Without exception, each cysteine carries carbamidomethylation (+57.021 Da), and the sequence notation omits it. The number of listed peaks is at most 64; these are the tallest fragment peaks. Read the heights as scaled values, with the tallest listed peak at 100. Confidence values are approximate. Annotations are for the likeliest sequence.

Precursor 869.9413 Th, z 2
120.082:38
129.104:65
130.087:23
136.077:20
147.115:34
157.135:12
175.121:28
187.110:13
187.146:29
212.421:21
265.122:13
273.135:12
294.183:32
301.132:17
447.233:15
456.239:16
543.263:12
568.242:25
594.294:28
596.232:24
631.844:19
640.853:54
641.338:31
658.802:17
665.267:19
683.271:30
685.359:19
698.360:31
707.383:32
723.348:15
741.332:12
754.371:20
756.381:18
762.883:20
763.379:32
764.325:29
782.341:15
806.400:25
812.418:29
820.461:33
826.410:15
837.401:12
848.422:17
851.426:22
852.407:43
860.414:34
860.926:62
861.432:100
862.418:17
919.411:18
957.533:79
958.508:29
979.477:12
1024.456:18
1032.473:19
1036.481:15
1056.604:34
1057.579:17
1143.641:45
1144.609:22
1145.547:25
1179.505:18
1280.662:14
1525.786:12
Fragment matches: 175.121 is y1; 447.233 is y4; 594.294 is y5; 707.383 is y6; 820.461 is y7; 957.533 is y8; 1056.604 is y9; 1143.641 is y10; 1280.662 is y11; 640.853 is y11++; 698.360 is y12++; 762.883 is y13++; 812.418 is y14++; 596.232 is b5; 683.271 is b6; 782.341 is b7; 1032.473 is b9; 1145.547 is b10; 631.844 is y11-H2O++; 754.371 is y13-NH3++; 764.325 is b7-H2O; 187.110 is a2; 568.242 is a5; 860.926 is precursor-H2O++; 861.432 is precursor-NH3++; 120.082 is Imm-F; 763.379 is y13++ M+1
Best candidate: DVEDHSVHLLFSANR - 0.99
Modified residues: none
Chemical formula: C75H115N23O25
Calculated monoisotopic mass: 1737.8434 Da
Precursor error: +14.1 ppm
Cleavages seen: 12 of 14
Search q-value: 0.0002
Measured neutral mass: 1737.868 Da

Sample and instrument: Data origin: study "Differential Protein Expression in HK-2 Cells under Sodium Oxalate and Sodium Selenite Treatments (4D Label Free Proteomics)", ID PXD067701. Sample: Homo sapiens. Sample details: strain: HK-2; material: cells. The proteins underwent trypsin digestion. The instrument was Q Exactive, and the fragmentation method was HCD.